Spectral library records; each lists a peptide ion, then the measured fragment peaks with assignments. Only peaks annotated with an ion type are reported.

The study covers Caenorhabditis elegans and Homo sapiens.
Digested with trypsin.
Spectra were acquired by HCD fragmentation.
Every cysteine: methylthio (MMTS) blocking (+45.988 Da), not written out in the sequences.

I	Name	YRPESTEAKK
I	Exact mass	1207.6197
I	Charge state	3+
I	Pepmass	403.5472
- 129.102 (100) = y1-H2O+
- 130.087 (18) = y1-NH3+
- 136.076 (37) = Imm-Y
- 147.113 (22) = y1+
- 199.108 (15) = PE-CO internal
- 200.139 (17) = AK internal
- 227.102 (6) = PE internal
- 254.161 (6) = RP internal
- 275.208 (13) = y2+
- 303.145 (58) = b2-NH3+
- 320.172 (34) = b2+
- 346.245 (18) = y3+
- 457.277 (15) = y4-H2O+
- 475.288 (17) = y4+
- 518.272 (10) = a4+
- 546.267 (34) = b4+
- 576.335 (11) = y5+
- 605.305 (8) = a5+
- 615.287 (16) = b5-H2O+
- 633.297 (16) = b5+
- 716.337 (7) = b6-H2O+
- 734.348 (6) = b6+
END
Probability correct: 99%